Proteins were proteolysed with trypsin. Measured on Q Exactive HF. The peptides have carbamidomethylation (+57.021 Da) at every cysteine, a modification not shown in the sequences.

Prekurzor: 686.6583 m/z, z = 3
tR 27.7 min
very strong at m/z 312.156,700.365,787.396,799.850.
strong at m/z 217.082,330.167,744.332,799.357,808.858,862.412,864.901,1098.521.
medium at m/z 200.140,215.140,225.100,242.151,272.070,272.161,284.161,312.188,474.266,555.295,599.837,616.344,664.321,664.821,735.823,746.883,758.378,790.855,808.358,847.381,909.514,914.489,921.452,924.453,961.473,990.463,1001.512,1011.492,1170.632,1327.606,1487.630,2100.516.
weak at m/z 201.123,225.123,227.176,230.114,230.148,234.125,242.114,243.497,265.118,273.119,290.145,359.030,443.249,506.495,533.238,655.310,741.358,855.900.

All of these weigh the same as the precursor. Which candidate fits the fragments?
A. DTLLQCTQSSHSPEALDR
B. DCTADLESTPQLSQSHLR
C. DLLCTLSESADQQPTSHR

A fits best. b and y ions with a match: 17 for A, 0 for B and 0 for C.

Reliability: 99%
Assigned peaks: 290.145 y2 | 474.266 y4 | 700.365 y6 | 787.396 y7 | 924.453 y8 | 1011.492 y9 | 1098.521 y10 | 1327.606 y12 | 664.321 y12^2 | 1487.630 y13 | 744.332 y13^2 | 808.358 y14^2 | 864.901 y15^2 | 921.452 y16^2 | 217.082 b2 | 330.167 b3 | 443.249 b4 | 273.119 y2-NH3 | 655.310 y12-H2O^2 | 735.823 y13-NH3^2 | 799.357 y14-H2O^2 | 799.850 y14-NH3^2 | 855.900 y15-H2O^2 | 312.156 b3-H2O | 215.140 internal TL | 225.100 internal SH | 227.176 internal LL | 230.114 internal TQ | 242.151 internal LQ | 664.821 y12^2 13C | 808.858 y14^2 13C